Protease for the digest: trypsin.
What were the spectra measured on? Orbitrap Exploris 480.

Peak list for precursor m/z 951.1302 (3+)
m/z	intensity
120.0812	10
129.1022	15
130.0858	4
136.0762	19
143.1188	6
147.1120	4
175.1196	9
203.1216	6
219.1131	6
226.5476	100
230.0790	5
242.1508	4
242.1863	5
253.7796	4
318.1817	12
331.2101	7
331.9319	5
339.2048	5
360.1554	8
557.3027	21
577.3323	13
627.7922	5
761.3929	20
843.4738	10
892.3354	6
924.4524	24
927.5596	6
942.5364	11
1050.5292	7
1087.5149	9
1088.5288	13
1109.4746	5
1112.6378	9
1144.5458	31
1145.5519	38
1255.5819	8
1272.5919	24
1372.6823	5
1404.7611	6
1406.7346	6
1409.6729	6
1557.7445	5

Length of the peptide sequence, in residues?
Its length is 25 residues.

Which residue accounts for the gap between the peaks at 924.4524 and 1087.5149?
The interval measures 163.0625 and matches tyrosine (Y), residue mass 163.0633.

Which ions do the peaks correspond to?
175.1196	y1
331.2101	y3
557.3027	y5
761.3929	y7
924.4524	y8
1087.5149	y9
1144.5458	y10
1272.5919	y11
1557.7445	y14
577.3323	b5
1050.5292	b9
1409.6729	b12
1255.5819	y11-NH3
627.7922	y11-H2O²⁺
230.0790	internal-DN
242.1508	internal-IQ
242.1863	internal-IK
360.1554	internal-PFD
120.0812	Imm-F
136.0762	Imm-Y
1145.5519	y10 13C

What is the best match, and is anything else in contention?
TSIKFPFDNMLDGIQGYYGFPEGVR
Probability: 99%
Could also be: none in contention

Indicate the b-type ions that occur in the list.
b5, b9 and b12.